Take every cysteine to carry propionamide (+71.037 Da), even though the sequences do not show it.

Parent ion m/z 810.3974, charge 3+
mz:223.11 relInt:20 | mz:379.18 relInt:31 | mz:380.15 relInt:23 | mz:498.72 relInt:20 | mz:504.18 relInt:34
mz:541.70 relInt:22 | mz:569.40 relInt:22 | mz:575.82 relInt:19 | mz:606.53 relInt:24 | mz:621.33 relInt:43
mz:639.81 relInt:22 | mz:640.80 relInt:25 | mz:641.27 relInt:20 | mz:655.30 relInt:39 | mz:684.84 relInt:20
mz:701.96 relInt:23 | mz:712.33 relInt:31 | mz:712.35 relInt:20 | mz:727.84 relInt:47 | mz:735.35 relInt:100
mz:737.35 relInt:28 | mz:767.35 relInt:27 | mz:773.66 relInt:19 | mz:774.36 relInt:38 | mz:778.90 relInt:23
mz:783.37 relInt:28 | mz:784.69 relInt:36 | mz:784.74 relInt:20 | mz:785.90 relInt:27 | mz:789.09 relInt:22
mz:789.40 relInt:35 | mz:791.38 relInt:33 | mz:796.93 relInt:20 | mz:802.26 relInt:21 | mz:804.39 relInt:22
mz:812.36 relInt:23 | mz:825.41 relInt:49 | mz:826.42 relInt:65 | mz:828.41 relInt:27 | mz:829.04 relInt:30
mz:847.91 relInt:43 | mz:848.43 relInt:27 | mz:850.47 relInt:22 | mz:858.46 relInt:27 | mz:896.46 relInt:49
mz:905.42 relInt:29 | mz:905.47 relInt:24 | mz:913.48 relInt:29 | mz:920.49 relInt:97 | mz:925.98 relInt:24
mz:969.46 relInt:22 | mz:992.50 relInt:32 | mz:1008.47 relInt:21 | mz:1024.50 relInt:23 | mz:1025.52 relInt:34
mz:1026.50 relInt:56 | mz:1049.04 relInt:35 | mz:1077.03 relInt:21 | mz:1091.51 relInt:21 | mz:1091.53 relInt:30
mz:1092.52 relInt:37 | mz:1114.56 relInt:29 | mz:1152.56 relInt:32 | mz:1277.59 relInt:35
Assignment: TEHSTVGLAQQWDQLDQLGM(+15.99)R
Confidence: 99%
Modifications: oxidation on M20 | Monoisotopic mass: 2428.1441 Da | Error: +10.8 ppm | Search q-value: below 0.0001 | Taxon: Homo sapiens | Observed mass: 2428.170 Da | Peptide ends: one end was not made by the enzyme | Order not fixed by the main ion series: T1-V6, D13-Q14, G19-R21
Assignments: 735.35 y6; 896.46 b9; 825.41 b8; 847.91 b15++; 655.30 b6; 1277.59 y10; 791.38 b14++; 1152.56 b11; 379.18 y3; 712.33 b7; 1091.53 y19-NH3++; 905.42 b16++; 848.43 y7; 767.35 y12++; 1024.50 b10; 969.46 b17++; 804.39 prec-H2O+++; 1091.51 y9

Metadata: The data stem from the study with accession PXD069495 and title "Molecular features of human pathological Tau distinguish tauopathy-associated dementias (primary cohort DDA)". Source organism: Homo sapiens. The protease used was trypsin. Acquired on timsTOF Pro.